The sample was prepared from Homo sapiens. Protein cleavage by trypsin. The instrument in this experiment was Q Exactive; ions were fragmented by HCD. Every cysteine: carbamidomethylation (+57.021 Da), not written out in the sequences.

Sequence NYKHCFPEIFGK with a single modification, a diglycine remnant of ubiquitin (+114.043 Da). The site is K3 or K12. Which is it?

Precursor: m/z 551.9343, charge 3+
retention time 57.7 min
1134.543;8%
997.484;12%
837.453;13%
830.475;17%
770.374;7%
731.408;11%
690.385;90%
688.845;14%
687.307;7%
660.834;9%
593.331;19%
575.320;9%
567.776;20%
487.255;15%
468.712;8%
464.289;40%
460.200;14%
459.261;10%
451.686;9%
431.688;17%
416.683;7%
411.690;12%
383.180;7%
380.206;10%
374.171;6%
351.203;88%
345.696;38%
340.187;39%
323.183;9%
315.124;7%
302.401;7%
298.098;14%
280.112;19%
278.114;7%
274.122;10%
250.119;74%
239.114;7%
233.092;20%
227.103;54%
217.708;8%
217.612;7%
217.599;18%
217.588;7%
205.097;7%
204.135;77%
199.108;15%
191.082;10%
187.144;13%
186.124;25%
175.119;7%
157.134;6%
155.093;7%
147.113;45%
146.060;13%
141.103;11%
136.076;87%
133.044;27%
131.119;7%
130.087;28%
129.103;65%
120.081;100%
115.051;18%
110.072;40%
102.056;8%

The modification is assigned to K3: NYK[GG]HCFPEIFGK. Ion evidence (y2 at 204.135, y3 at 351.203 and y6 at 690.385) fits K3, not K12.

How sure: 0.99
Peaks accounted for: 147.113 -> y1, 204.135 -> y2, 351.203 -> y3, 464.289 -> y4, 593.331 -> y5, 690.385 -> y6, 345.696 -> y6^2, 837.453 -> y7, 997.484 -> y8, 1134.543 -> y9, 567.776 -> y9^2, 688.845 -> y10^2, 770.374 -> y11^2, 278.114 -> b2, 129.103 -> y1-H2O, 130.087 -> y1-NH3, 186.124 -> y2-H2O, 575.320 -> y5-H2O, 250.119 -> a2, 199.108 -> internal PE-CO, 205.097 -> internal FG, 227.103 -> internal PE, 298.098 -> internal HC, 340.187 -> internal PEI, 374.171 -> internal FPE, 380.206 -> internal K[GG]H, 487.255 -> internal FPEI, 687.307 -> internal K[GG]HCF, 102.056 -> Imm-E, 110.072 -> Imm-H, 120.081 -> Imm-F, 133.044 -> Imm-C(cam), 136.076 -> Imm-Y